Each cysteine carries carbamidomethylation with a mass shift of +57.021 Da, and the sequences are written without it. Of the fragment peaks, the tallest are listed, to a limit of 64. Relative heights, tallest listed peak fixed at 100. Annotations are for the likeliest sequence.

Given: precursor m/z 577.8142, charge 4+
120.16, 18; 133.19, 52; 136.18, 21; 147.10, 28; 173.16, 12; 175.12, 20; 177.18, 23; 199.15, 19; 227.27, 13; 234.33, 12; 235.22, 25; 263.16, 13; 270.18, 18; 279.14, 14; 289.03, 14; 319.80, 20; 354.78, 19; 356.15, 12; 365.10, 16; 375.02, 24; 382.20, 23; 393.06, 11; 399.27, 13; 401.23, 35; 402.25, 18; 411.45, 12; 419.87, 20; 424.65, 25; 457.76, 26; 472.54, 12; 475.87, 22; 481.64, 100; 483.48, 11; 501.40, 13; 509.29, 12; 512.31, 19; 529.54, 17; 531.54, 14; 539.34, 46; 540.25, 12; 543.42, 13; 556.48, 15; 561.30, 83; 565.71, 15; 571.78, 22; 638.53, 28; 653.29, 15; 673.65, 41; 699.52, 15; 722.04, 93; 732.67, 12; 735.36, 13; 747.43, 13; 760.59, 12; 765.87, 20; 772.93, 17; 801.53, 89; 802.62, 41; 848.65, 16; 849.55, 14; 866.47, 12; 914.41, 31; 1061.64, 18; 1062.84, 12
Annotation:
y1 175.12
y2 289.03
y4 539.34
y5 638.53
y5++ 319.80
y6 801.53
y6++ 401.23
y7 914.41
y8 1061.64
y8++ 531.54
y11++ 673.65
y12++ 722.04
y12+++ 481.64
y19+++ 732.67
b2 227.27
b8 866.47
b7-H2O 747.43
a2 199.15
F immonium 120.16
Y immonium 136.18
y4 13C 540.25
y6 13C 802.62
Proposed sequence: LLGHWGTTPGLNFIYVHLNR
Estimated probability: 99%
Not ruled out: none
Modifications: none | Monoisotopic mass: 2307.2277 Da | Share of listed intensity explained: 47% | Neutral mass: 2307.228 Da | Order taken from the database: G3-T8, G10-N12, H17-L18

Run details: Organism(s): Methylorubrum extorquens PA1. Conditions of this sample: strain: PA1; material: bacterial cells; setting: in planta (Arabidopsis thaliana phyllosphere). The protease used was trypsin. Fragmentation: HCD; instrument: Orbitrap Fusion. Fragments were measured at unit resolution, so match them within 0.5 m/z.